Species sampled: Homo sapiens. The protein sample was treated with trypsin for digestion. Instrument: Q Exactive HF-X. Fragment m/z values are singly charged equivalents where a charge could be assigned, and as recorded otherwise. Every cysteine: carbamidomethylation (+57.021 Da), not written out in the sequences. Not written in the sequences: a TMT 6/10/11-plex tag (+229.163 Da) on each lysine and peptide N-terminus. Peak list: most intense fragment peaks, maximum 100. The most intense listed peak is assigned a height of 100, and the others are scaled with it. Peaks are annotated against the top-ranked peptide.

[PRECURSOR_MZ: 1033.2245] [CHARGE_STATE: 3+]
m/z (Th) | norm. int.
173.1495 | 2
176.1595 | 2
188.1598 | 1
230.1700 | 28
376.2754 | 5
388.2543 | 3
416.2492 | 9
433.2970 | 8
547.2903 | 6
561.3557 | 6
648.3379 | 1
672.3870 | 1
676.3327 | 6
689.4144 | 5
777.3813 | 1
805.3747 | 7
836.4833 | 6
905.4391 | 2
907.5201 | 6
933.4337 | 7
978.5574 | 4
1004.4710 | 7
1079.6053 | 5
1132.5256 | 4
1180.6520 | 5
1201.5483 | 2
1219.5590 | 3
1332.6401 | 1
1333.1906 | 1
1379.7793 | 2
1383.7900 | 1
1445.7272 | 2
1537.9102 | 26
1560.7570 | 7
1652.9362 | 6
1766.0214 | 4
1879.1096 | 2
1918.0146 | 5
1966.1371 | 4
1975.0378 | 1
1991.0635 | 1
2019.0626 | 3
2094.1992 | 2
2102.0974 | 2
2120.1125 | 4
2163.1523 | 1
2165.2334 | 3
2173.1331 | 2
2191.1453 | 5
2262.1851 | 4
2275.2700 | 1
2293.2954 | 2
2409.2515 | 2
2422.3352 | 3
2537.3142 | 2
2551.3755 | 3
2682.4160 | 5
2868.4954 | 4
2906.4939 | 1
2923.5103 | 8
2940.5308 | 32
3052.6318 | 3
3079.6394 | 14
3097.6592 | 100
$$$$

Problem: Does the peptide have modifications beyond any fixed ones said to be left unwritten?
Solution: No.

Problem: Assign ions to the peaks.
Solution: 376.2754 (y1 +K), 433.2970 (y2 +G), 561.3557 (y3 +Q), 689.4144 (y4 +Q), 836.4833 (y5 +F), 907.5201 (y6 +A), 978.5574 (y7 +A), 1079.6053 (y8 +T), 1180.6520 (y9 +T), 1537.9102 (y10 +K), 1652.9362 (y11 +D), 1766.0214 (y12 +I), 1879.1096 (y13 +L), 1966.1371 (y14 +S), 2094.1992 (y15 +Q), 2165.2334 (y16 +A), 2293.2954 (y17 +Q), 2422.3352 (y18 +E), 2551.3755 (y19 +E), 2682.4160 (y20 +M), 416.2492 (b1 +W), 547.2903 (b2 +M), 676.3327 (b3 +E), 805.3747 (b4 +E), 933.4337 (b5 +Q), 1004.4710 (b6 +A), 1132.5256 (b7 +Q), 1219.5590 (b8 +S), 1332.6401 (b9 +L), 1445.7272 (b10 +I), 1560.7570 (b11 +D), 1918.0146 (b12 +K), 2019.0626 (b13 +T), 2120.1125 (b14 +T), 2191.1453 (b15 +A), 2262.1851 (b16 +A), 2409.2515 (b17 +F), 2537.3142 (b18 +Q), 1333.1906 (b19++ +Q), 672.3870 (y4-NH3), 2275.2700 (y17-H2O), 1201.5483 (b8-H2O), 2102.0974 (b14-H2O), 2173.1331 (b15-H2O), 388.2543 (a1), 648.3379 (a3), 777.3813 (a4), 905.4391 (a5), 1991.0635 (a13), 2163.1523 (a15), 3097.6592 (prec), 230.1700 (cleaved tag)

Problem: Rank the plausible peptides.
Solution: WMEEQAQSLIDKTTAAFQQGK
Confidence: confident, 99%
Not ruled out: none found

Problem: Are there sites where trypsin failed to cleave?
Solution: Uncut after K12; total 1.